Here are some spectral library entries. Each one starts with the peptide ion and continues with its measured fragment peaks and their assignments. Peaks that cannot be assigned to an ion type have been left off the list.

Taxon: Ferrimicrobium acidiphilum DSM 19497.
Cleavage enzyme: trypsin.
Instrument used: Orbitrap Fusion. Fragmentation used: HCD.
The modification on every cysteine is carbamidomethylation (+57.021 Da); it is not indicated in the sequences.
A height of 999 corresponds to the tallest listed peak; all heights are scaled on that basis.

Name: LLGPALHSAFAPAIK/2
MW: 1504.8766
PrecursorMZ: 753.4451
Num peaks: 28
129.101 72 y1-H2O
147.113 118 y1
199.180 100 a2
227.174 54 b2
260.197 79 y2
428.287 232 y4
452.287 96 b5
471.267 70 y9++
499.319 61 y5
537.376 78 a6
565.374 53 b6
588.332 68 b12++
611.853 347 y12++
623.849 69 b13++
624.352 83 b13++ iso1
631.361 67 y13-H2O++
640.363 999 y13++
696.905 240 y14++
702.427 141 b7
744.450 96 prec-H2O++
744.939 117 prec-NH3++
804.462 282 y8
941.522 452 y9
1054.598 97 y10
1078.607 347 b11
1246.694 174 b13
1279.713 196 y13
1359.780 195 b14
Probability correct: 0.99

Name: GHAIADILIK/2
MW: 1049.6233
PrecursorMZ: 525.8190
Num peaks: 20
110.071 91 imm H
129.102 148 y1-H2O
130.086 143 y1-NH3
147.113 294 y1
167.093 275 a2
195.088 999 b2
260.197 232 y2
266.125 547 b3
371.192 108 int AIAD
373.282 83 y3
379.208 94 b4
413.239 194 int IADI
486.368 221 y4
497.304 119 y9++
565.273 223 b6
672.428 247 y6
678.355 422 b7
785.515 492 y7
791.445 329 b8
856.552 997 y8
Probability correct: 0.99

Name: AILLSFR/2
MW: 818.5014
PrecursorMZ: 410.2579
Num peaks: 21
120.081 18 imm F
157.134 722 a2
158.093 29 y1-NH3
175.119 125 y1
185.129 269 b2
199.181 122 int IL-CO
207.113 35 int SF-CO
227.176 50 int IL
235.109 37 int SF
298.213 46 b3
305.161 70 y2-NH3
314.209 16 int LLS
322.188 29 y2
392.195 71 y3-NH3
504.291 25 y4-H2O
505.281 29 y4-NH3
522.304 475 y4
617.375 28 y5-H2O
618.367 42 y5-NH3
635.388 999 y5
748.470 19 y6
Probability correct: 0.99

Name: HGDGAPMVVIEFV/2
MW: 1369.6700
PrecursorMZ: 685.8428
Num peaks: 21
120.080 251 imm F
243.134 112 int IE
249.124 39 int EF-CO
265.154 335 y2
277.117 44 int EF
342.201 108 int VIE
376.184 37 y3-H2O
383.171 265 b8++
390.200 52 int IEF
394.200 41 y3
432.706 617 b9++
438.173 130 b5
489.249 333 b10++
553.767 98 b11++
666.269 133 b7
737.345 40 a8
765.336 725 b8
836.407 49 a9
864.404 999 b9
977.488 355 b10
1106.529 734 b11
Probability correct: 0.99

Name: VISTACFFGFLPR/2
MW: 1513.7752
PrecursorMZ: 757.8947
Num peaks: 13
185.165 655 a2
213.160 376 b2
272.174 253 y2
589.343 285 y5
736.418 308 y6
883.482 438 y7
1043.517 607 y8
1044.522 731 y8 iso1
1114.550 396 y9
1115.551 419 y9 iso1
1215.607 224 y10
1302.635 964 y11
1303.635 999 y11 iso1
Probability correct: 0.99